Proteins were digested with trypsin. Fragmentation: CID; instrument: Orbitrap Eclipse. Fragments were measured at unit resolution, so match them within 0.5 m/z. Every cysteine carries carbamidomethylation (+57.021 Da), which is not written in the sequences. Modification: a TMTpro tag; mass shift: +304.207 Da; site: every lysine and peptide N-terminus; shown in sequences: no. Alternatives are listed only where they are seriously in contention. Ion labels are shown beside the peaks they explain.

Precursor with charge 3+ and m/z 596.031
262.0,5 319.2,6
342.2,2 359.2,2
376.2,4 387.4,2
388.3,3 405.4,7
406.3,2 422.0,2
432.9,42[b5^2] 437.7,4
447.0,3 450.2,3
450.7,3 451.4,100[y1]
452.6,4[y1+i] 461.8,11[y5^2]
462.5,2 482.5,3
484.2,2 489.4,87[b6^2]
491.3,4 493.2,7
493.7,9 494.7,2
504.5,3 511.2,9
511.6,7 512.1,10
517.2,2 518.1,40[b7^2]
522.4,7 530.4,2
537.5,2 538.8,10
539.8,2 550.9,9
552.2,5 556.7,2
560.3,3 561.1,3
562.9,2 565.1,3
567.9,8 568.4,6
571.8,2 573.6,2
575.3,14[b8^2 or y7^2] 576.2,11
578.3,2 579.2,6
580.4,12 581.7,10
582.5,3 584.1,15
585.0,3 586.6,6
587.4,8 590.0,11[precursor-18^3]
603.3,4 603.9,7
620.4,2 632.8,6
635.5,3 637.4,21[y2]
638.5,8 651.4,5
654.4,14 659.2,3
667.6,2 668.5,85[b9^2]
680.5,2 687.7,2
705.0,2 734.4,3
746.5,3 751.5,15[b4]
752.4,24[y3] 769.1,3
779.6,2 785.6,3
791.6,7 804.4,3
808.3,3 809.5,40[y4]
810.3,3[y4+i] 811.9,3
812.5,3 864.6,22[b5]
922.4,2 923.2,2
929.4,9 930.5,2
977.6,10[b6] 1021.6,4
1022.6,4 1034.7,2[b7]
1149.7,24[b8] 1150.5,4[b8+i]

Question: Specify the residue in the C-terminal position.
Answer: The residue is lysine (K).

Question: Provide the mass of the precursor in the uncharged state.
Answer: A neutral mass of 1785.071 Da follows from (m/z − 1.00728) × 3.

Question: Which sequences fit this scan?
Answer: VYALLLGDWK
P(correct): 0.99

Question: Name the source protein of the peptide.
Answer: Constitutive coactivator of peroxisome proliferator-activated receptor gamma (Fam120b, Q6RI63), residues 507 to 516.